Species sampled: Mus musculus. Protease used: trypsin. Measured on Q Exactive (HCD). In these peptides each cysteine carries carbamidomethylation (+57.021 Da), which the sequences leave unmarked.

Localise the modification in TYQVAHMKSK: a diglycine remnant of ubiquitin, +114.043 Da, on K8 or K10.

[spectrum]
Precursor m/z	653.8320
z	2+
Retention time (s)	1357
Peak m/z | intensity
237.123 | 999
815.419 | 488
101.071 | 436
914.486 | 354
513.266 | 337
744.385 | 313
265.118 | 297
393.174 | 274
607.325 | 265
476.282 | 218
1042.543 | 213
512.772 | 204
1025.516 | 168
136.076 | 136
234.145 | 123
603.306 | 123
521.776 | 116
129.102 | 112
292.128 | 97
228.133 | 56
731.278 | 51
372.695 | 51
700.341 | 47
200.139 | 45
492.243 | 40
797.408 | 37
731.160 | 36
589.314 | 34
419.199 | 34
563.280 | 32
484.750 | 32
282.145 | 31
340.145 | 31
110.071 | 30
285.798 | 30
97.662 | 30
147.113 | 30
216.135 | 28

Assigned site K8: TYQVAHMK(+114.04)SK. Ion evidence (y1 at 147.113 and y2 at 234.145) fits K8, not K10.

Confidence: very strong, 99%
Annotated peaks:
| m/z | ion |
|---|---|
| 101.071 | immonium Q |
| 110.071 | immonium H |
| 129.102 | y1-H2O |
| 136.076 | immonium Y |
| 147.113 | y1 |
| 200.139 | internal-QV-CO |
| 216.135 | y2-H2O |
| 228.133 | internal-QV |
| 234.145 | y2 |
| 237.123 | a2 |
| 265.118 | b2 |
| 292.128 | internal-YQ |
| 340.145 | internal-AHM |
| 372.695 | y5++ |
| 393.174 | b3 |
| 476.282 | y3 |
| 492.243 | b4 |
| 512.772 | y8-H2O++ |
| 513.266 | y8-NH3++ |
| 521.776 | y8++ |
| 563.280 | b5 |
| 589.314 | y4-H2O |
| 603.306 | y9++ |
| 607.325 | y4 |
| 700.341 | b6 |
| 744.385 | y5 |
| 797.408 | y6-H2O |
| 815.419 | y6 |
| 914.486 | y7 |
| 1025.516 | y8-NH3 |
| 1042.543 | y8 |